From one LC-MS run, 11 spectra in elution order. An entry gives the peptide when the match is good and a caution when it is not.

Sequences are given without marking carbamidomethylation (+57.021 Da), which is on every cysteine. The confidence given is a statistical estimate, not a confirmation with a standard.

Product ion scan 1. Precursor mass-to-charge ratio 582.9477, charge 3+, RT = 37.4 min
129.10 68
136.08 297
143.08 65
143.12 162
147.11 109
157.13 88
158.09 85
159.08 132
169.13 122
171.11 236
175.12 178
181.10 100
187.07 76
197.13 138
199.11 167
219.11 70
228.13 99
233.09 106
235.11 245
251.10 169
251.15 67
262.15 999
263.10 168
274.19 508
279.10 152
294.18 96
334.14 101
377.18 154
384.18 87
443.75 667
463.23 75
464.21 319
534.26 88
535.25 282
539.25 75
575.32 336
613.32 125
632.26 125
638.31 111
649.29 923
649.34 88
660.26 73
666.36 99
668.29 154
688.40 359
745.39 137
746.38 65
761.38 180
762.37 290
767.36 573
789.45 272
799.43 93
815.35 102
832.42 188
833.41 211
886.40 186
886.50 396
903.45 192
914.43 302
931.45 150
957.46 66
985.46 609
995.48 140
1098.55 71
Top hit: VPPDTQEFAINASN[+0.9840]SR [confident]
PTMs: deamidation on N14
Ion assignments:
* 158.09 = y1-NH3
* 159.08 = internal-AS
* 169.13 = a2
* 175.12 = y1
* 197.13 = b2
* 219.11 = internal-FA
* 228.13 = internal-IN
* 262.15 = y2
* 294.18 = b3
* 377.18 = y3
* 464.21 = y4
* 535.25 = y5
* 539.25 = internal-PPDTQ
* 632.26 = y6-NH3
* 638.31 = b6
* 649.29 = y6
* 668.29 = internal-PPDTQE
* 762.37 = y7
* 767.36 = b7
* 833.41 = y8
* 914.43 = b8
* 985.46 = b9
* 1098.55 = b10

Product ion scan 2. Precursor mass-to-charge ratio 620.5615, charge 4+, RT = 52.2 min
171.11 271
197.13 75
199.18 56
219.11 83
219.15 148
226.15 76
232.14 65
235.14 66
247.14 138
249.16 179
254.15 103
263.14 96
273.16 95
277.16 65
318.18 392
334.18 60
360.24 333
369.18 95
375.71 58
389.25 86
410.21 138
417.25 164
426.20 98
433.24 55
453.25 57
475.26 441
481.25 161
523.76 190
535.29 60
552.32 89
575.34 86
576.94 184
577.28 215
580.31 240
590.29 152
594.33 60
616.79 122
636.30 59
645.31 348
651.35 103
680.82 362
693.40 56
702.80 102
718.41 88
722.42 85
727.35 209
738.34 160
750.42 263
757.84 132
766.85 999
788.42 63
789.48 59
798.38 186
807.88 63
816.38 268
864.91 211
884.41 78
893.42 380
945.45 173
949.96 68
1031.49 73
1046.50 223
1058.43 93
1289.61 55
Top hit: VAFVYIGPVGDAGWTFAHDN[+0.9840]GRK as its M+1 isotope [likely]
Ion assignments:
* 171.11 = b2
* 197.13 = internal-PV
* 219.11 = internal-AF
* 219.15 = internal-FV-CO
* 235.14 = internal-VY-CO
* 247.14 = internal-FV
* 249.16 = internal-YI-CO
* 254.15 = internal-GPV
* 263.14 = internal-VY
* 277.16 = internal-YI
* 318.18 = b3
* 334.18 = internal-YIG
* 360.24 = y3
* 369.18 = internal-PVGD
* 389.25 = a4
* 410.21 = internal-FVY
* 417.25 = b4
* 433.24 = internal-VYIG
* 475.26 = y4
* 481.25 = internal-AFVY
* 523.76 = y9(2+)
* 552.32 = a5
* 576.94 = y16(3+)
* 577.28 = y16(3+) iso1
* 580.31 = b5
* 590.29 = y5
* 616.79 = y10(2+)
* 636.30 = y11-H2O(2+)
* 645.31 = y11(2+)
* 680.82 = y12(2+)
* 693.40 = b6
* 722.42 = a7
* 727.35 = y6
* 738.34 = y13(2+)
* 750.42 = b7
* 757.84 = y14-H2O(2+)
* 766.85 = y14(2+)
* 798.38 = y7
* 807.88 = y15-NH3(2+)
* 816.38 = y15(2+)
* 864.91 = y16(2+)
* 884.41 = y17-H2O(2+)
* 893.42 = y17(2+)
* 945.45 = y8
* 949.96 = y18(2+)
* 1031.49 = y19(2+)
* 1046.50 = y9
* 1289.61 = y11

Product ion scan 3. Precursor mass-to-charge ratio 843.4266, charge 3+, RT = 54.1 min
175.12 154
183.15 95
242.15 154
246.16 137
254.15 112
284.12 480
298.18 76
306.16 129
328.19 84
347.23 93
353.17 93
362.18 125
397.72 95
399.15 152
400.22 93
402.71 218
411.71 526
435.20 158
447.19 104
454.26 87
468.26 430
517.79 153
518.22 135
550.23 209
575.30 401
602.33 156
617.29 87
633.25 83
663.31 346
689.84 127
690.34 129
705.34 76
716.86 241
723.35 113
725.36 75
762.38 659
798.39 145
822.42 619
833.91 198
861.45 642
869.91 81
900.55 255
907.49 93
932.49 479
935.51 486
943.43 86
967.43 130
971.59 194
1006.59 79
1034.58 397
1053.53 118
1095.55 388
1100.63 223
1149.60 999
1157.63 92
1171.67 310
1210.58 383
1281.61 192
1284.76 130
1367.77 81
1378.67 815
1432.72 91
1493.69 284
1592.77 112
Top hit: NHRDVTVIVDPADYAVVLDEMR as its M+1 isotope [confident]
PTMs: none
Ion assignments:
* 175.12 = y1
* 284.12 = internal-DPA
* 306.16 = y2
* 328.19 = internal-IVD
* 353.17 = b6-H2O(2+)
* 362.18 = b6(2+)
* 399.15 = internal-DPAD
* 402.71 = b7-H2O(2+)
* 411.71 = b7(2+)
* 435.20 = y3
* 447.19 = internal-PADY
* 468.26 = b8(2+)
* 517.79 = b9(2+)
* 518.22 = internal-PADYA
* 550.23 = y4
* 575.30 = b10(2+)
* 617.29 = internal-PADYAV
* 663.31 = y5
* 689.84 = y12(2+)
* 690.34 = y12(2+) iso1
* 705.34 = b6-H2O
* 716.86 = b13(2+)
* 723.35 = b6
* 762.38 = y6
* 798.39 = b14(2+)
* 822.42 = b7
* 833.91 = b15(2+)
* 861.45 = y7
* 932.49 = y8
* 935.51 = b8
* 1006.59 = a9
* 1034.58 = b9
* 1095.55 = y9
* 1149.60 = b10
* 1210.58 = y10
* 1281.61 = y11
* 1378.67 = y12
* 1432.72 = b13
* 1493.69 = y13
* 1592.77 = y14

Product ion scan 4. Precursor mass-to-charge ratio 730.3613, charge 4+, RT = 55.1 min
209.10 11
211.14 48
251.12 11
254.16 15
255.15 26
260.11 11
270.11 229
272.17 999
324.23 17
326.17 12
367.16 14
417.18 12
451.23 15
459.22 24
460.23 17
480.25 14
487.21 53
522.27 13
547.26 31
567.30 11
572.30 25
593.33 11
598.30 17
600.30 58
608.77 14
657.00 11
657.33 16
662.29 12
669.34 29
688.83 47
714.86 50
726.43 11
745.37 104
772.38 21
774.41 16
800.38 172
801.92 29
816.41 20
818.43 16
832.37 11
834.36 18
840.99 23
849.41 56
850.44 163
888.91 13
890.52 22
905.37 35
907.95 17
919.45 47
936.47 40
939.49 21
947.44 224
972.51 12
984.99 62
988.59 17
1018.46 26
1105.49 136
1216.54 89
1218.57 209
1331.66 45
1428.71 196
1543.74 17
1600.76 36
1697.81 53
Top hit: MFAHIEAFPGDPILSLNEDFQRDPR as its M+3 isotope [confident]
PTMs: none
Ion assignments:
* 209.10 = internal-AH
* 211.14 = internal-PI
* 251.12 = a2
* 254.16 = y2-H2O
* 255.15 = y2-NH3
* 270.11 = internal-PGD
* 272.17 = y2
* 324.23 = internal-PIL
* 326.17 = internal-DPI
* 367.16 = internal-PGDP
* 417.18 = internal-FPGD
* 451.23 = internal-AHIE
* 459.22 = a4
* 480.25 = internal-PGDPI
* 487.21 = b4
* 547.26 = internal-DFQR
* 567.30 = y14(3+)
* 572.30 = a5
* 593.33 = internal-PGDPIL
* 600.30 = b5
* 608.77 = b11(2+)
* 657.00 = y17(3+)
* 657.33 = y17(3+) iso1
* 688.83 = y11(2+)
* 745.37 = y12(2+)
* 772.38 = a7
* 800.38 = b7
* 801.92 = y13(2+)
* 818.43 = y6
* 850.44 = y14(2+)
* 907.95 = y15(2+)
* 919.45 = a8
* 936.47 = y16(2+)
* 947.44 = b8
* 984.99 = y17(2+)
* 1216.54 = b11

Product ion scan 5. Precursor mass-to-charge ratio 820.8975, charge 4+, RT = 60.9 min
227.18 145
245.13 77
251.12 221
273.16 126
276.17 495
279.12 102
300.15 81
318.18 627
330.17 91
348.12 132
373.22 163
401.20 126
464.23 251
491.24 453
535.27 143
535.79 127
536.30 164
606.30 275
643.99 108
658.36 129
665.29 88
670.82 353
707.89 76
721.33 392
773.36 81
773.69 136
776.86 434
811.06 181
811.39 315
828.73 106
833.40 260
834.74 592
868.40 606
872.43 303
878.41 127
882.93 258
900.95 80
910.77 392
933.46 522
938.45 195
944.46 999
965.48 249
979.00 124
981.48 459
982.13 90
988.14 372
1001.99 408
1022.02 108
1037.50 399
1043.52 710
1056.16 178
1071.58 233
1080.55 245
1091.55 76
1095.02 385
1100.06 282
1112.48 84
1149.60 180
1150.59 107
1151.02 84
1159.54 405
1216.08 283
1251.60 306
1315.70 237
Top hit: LGFMTDIALEDAHTVLPDMLDGRYEAETR as its M+1 isotope [confident]
PTMs: none
Ion assignments:
* 251.12 = internal-FM-CO
* 276.17 = y2
* 279.12 = internal-FM
* 300.15 = internal-DIA
* 318.18 = b3
* 330.17 = internal-TDI
* 348.12 = internal-MTD
* 401.20 = internal-TDIA
* 491.24 = y8(2+)
* 665.29 = b6
* 670.82 = y11(2+)
* 773.36 = y20(3+)
* 773.69 = y20(3+) iso1
* 776.86 = y13(2+)
* 811.06 = y21(3+)
* 811.39 = y21(3+) iso1
* 833.40 = y14(2+)
* 834.74 = y22(3+)
* 872.43 = y23(3+)
* 882.93 = y15(2+)
* 910.77 = y24(3+)
* 933.46 = y16(2+)
* 944.46 = y25(3+)
* 981.48 = y8
* 988.14 = y26(3+)
* 1001.99 = y17(2+)
* 1037.50 = y18(2+)
* 1056.16 = y28(3+)
* 1095.02 = y19(2+)
* 1151.02 = y20-NH3(2+)
* 1159.54 = y20(2+)
* 1216.08 = y21(2+)
* 1251.60 = y22(2+)

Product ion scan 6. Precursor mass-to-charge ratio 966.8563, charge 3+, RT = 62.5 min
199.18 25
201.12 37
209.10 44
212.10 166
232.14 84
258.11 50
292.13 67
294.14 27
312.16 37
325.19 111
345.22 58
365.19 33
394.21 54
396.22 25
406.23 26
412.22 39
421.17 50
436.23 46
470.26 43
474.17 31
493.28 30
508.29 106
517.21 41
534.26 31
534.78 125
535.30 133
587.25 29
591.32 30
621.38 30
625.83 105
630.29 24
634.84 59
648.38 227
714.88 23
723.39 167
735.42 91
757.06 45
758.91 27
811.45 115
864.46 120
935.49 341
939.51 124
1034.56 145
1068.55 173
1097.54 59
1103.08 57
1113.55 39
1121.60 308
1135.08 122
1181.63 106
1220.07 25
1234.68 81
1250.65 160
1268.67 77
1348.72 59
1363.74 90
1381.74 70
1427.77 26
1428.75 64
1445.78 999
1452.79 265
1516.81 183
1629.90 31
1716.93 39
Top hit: AHGVAVIYQELSLAPNLSVAENIYLGR as its M+1 isotope [confident]
PTMs: none
Ion assignments:
* 201.12 = internal-LS
* 209.10 = b2
* 212.10 = internal-PN
* 232.14 = y2
* 258.11 = internal-QE
* 292.13 = internal-YQ
* 325.19 = internal-PNL
* 345.22 = y3
* 365.19 = b4
* 396.22 = internal-LAPN
* 406.23 = b8(2+)
* 412.22 = internal-PNLS
* 421.17 = internal-YQE
* 436.23 = b5
* 470.26 = b9(2+)
* 508.29 = y4
* 534.26 = internal-IYQE
* 534.78 = b10(2+)
* 535.30 = b6
* 591.32 = b11(2+)
* 621.38 = y5
* 625.83 = b12-H2O(2+)
* 634.84 = b12(2+)
* 648.38 = b7
* 714.88 = y13-NH3(2+)
* 723.39 = y13(2+)
* 735.42 = y6
* 758.91 = y14(2+)
* 811.45 = b8
* 864.46 = y7
* 935.49 = y8
* 939.51 = b9
* 1034.56 = y9
* 1068.55 = b10
* 1121.60 = y10
* 1181.63 = b11
* 1234.68 = y11
* 1250.65 = b12-H2O
* 1268.67 = b12
* 1348.72 = y12
* 1363.74 = b13-H2O
* 1381.74 = b13
* 1427.77 = y13-H2O
* 1428.75 = y13-NH3
* 1445.78 = y13
* 1452.79 = b14
* 1516.81 = y14
* 1629.90 = y15
* 1716.93 = y16

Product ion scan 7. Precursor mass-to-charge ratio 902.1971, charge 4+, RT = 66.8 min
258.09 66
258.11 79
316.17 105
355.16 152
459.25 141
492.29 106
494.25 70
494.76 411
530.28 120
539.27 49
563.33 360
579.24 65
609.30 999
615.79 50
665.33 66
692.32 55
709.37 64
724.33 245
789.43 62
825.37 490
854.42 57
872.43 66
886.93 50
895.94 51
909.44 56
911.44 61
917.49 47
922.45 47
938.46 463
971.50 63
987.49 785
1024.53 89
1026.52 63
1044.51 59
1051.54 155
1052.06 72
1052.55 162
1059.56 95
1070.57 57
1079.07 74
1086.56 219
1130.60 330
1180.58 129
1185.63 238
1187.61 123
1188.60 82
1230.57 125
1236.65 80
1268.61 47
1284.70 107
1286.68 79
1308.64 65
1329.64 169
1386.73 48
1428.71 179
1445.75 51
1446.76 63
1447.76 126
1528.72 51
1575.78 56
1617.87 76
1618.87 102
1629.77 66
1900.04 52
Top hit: GYSIGASGHTIGEVVFNTAITGYQEILTDPSYSR as its M+2 isotope [probable]
PTMs: none
Ion assignments:
* 258.11 = internal-QE
* 609.30 = y5
* 615.79 = b13(2+)
* 665.33 = b14(2+)
* 724.33 = y6
* 825.37 = y7
* 886.93 = b18-H2O(2+)
* 895.94 = b18(2+)
* 922.45 = b19-H2O(2+)
* 938.46 = y8
* 1044.51 = b11
* 1051.54 = y9
* 1052.55 = y9 iso1
* 1180.58 = y10
* 1230.57 = b13
* 1268.61 = b25-NH3(2+)
* 1308.64 = y11
* 1329.64 = b14
* 1428.71 = b15
* 1528.72 = y13
* 1575.78 = b16
* 1629.77 = y14

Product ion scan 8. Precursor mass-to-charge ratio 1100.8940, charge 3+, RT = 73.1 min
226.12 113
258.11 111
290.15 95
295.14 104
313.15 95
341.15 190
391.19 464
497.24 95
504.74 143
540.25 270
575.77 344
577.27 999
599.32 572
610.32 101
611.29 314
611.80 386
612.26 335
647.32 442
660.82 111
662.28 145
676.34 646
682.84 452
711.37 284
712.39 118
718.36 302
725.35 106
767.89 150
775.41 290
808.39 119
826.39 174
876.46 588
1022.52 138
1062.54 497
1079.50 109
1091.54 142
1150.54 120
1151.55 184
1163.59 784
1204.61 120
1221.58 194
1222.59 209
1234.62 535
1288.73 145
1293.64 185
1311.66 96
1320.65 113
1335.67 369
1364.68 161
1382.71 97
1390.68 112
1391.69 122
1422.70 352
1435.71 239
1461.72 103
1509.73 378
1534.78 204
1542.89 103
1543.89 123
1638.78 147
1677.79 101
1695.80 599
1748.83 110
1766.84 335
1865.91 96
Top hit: AALDKAGVAGEEVDDIVLGIAAQQGTQGYN[+0.9840]LGR [unlikely]
Ion assignments:
* 610.32 = b7-NH3
* 611.80 = y11(2+)
* 647.32 = y12(2+)
* 682.84 = y13(2+)
* 767.89 = y15(2+)
* 1222.59 = y11
* 1293.64 = y12
* 1364.68 = y13
* 1534.78 = y15

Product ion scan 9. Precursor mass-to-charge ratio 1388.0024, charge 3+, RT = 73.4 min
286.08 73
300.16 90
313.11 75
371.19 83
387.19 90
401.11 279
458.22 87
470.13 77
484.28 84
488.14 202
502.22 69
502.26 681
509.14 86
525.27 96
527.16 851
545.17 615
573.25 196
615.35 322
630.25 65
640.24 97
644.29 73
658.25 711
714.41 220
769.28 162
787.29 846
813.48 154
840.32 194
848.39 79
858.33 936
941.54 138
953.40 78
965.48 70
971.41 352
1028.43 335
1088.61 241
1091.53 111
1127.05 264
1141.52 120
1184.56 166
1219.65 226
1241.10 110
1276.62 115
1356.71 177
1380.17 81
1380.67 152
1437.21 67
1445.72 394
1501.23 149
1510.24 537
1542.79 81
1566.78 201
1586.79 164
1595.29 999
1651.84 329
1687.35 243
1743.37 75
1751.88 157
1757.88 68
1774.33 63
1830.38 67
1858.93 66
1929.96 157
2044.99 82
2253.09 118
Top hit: CAADN[+0.9840]GLEALGIELPQ[+0.9840]ALDAHAATTNWHMFQVVLPTER [likely] or CAADN[+0.9840]GLEALGIELPQALDAHAATTNWHMFQVVLPTER as its M+1 isotope [unlikely]
A deamidated peptide is hard to tell from a heavier isotope of the unmodified one.
Ion assignments, taking the likeliest candidate:
* 502.26 = y4
* 615.35 = y5
* 714.41 = y6
* 813.48 = y7
* 941.54 = y8
* 965.48 = y16(2+)
* 1088.61 = y9
* 1219.65 = y10
* 1356.71 = y11
* 1542.79 = y12
* 1757.88 = y14
* 1774.33 = b33(2+)
* 1858.93 = y15
* 1929.96 = y16

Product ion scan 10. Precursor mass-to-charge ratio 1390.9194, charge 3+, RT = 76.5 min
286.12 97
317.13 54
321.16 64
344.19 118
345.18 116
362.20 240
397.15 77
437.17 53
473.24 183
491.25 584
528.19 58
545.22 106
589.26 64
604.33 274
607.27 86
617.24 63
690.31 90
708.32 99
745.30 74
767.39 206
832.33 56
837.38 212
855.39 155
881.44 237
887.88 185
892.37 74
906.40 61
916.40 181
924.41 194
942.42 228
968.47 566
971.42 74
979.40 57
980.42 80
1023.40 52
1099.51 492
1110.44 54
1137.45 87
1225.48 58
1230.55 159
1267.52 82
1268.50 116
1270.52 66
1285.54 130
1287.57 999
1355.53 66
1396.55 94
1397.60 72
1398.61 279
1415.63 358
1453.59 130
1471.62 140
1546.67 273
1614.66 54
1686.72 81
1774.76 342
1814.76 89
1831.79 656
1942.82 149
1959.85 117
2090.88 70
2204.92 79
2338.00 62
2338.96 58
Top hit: GLYSGETFSPDMWSQFMNMQGPMMQGMMSNYIEQSK as its M+2 isotope [confident]
PTMs: none
Ion assignments:
* 286.12 = internal-GPM
* 317.13 = internal-MQG
* 344.19 = y3-H2O
* 345.18 = y3-NH3
* 362.20 = y3
* 437.17 = internal-YSGE
* 473.24 = y4-H2O
* 491.25 = y4
* 545.22 = internal-PMMQG
* 589.26 = b6-H2O
* 604.33 = y5
* 607.27 = b6
* 617.24 = internal-PDMWS
* 690.31 = b7-H2O
* 708.32 = b7
* 745.30 = internal-PDMWSQ
* 767.39 = y6
* 837.38 = b8-H2O
* 855.39 = b8
* 881.44 = y7
* 887.88 = y15(2+)
* 916.40 = y16(2+)
* 924.41 = b9-H2O
* 942.42 = b9
* 968.47 = y8
* 971.42 = y17-H2O(2+)
* 980.42 = y17(2+)
* 1099.51 = y9
* 1230.55 = y10
* 1267.52 = b12-H2O
* 1285.54 = b12
* 1287.57 = y11
* 1398.61 = y12-NH3
* 1415.63 = y12
* 1471.62 = b13
* 1546.67 = y13
* 1686.72 = b15
* 1774.76 = y15
* 1814.76 = y16-NH3
* 1831.79 = y16
* 1942.82 = y17-NH3
* 1959.85 = y17
* 2090.88 = y18
* 2204.92 = y19

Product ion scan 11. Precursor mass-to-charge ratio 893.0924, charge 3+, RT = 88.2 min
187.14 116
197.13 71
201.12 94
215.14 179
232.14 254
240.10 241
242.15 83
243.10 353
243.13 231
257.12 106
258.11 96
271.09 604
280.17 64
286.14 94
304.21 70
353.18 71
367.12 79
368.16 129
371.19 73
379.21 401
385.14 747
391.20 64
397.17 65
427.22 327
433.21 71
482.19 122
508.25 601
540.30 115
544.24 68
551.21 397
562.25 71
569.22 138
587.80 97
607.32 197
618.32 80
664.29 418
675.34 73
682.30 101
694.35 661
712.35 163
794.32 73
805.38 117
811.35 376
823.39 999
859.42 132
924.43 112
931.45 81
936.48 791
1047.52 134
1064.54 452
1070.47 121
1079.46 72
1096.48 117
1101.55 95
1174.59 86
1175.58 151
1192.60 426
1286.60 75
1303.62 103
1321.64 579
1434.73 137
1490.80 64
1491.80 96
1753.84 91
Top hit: [+26.0157]-DENPSIELGDFIEQQIESVEFGR [probable]
PTMs: an acetaldehyde adduct on the N-terminus
Ion assignments:
* 201.12 = internal-SI
* 215.14 = internal-IE-CO
* 232.14 = y2
* 240.10 = internal-EQ-H2O
* 242.15 = internal-QI
* 243.10 = a2
* 243.13 = internal-IE
* 257.12 = internal-QQ
* 258.11 = internal-EQ
* 271.09 = b2
* 286.14 = internal-LGD
* 353.18 = internal-IEQ-H2O
* 367.12 = b3-H2O
* 371.19 = internal-IEQ
* 379.21 = y3
* 385.14 = b3
* 427.22 = internal-PSIE
* 433.21 = internal-LGDF
* 482.19 = b4
* 508.25 = y4
* 540.30 = internal-PSIEL
* 551.21 = b5-H2O
* 569.22 = b5
* 587.80 = y10-H2O(2+)
* 607.32 = y5
* 664.29 = b6-H2O
* 682.30 = b6
* 694.35 = y6
* 794.32 = b7-NH3
* 805.38 = y7-H2O
* 811.35 = b7
* 823.39 = y7
* 924.43 = b8
* 936.48 = y8
* 1047.52 = y9-NH3
* 1064.54 = y9
* 1079.46 = b10-NH3
* 1096.48 = b10
* 1174.59 = y10-H2O
* 1175.58 = y10-NH3
* 1192.60 = y10
* 1303.62 = y11-H2O
* 1321.64 = y11
* 1434.73 = y12
* 1753.84 = y15

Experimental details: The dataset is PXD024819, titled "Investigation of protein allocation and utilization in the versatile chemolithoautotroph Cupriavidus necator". The specimen is from Cupriavidus necator H16. Conditions of this sample: strain: H16 (DSM 428); genome: GCA_000009285.2; material: whole cells; setting: chemostat steady state; medium: minimal medium, ammonium limitation (fructose carbon source); dilution rate: 0.20 per hour. Digested with trypsin. Instrument used: Q Exactive HF. Fragmentation used: HCD.